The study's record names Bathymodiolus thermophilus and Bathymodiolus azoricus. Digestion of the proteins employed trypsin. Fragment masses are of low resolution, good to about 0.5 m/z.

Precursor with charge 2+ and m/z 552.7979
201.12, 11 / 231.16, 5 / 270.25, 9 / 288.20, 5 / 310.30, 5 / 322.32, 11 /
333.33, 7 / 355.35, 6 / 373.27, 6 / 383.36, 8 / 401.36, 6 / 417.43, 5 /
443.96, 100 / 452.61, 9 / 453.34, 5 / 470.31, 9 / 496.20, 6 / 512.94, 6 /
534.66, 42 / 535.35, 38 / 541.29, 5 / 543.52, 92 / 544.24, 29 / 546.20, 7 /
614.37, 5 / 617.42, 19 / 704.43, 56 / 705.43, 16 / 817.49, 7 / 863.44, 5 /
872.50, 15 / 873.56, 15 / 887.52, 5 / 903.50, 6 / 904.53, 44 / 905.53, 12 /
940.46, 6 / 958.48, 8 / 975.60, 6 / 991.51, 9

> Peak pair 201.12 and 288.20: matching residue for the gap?
gap=87.08; residue=serine (S); residue mass=87.03

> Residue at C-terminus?
K, lysine.

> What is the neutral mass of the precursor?
Multiplying (m/z − 1.00728) by 2 gives a neutral mass of 1103.581 Da.

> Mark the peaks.
417.43 = y4; 546.20 = y5 +E; 617.42 = y6 +A; 704.43 = y7 +S; 817.49 = y8 +L; 904.53 = y9 +S; 452.61 = y9^2+; 991.51 = y10 +S; 496.20 = y10^2+; 201.12 = b2 +IS; 288.20 = b3 +S; 401.36 = b4 +L; 958.48 = b10; 443.96 = y9-18^2+; 270.25 = b3-18; 383.36 = b4-18; 470.31 = b5-18; 541.29 = b6-18; 940.46 = b10-18; 373.27 = a4; 543.52 = precursor-18^2+; 705.43 = y7 isotope; 905.53 = y9 isotope

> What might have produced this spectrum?
1) ISSLSAEQAAK - very strong

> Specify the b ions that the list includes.
b2, b3, b4 and b10.

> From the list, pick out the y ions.
y4, y5, y6, y7, y8, y9 and y10.

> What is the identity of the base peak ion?
mz=443.96; ion=y9-18^2+; description=the last 9 residues (SLSAEQAAK), charge 2+ after loss of water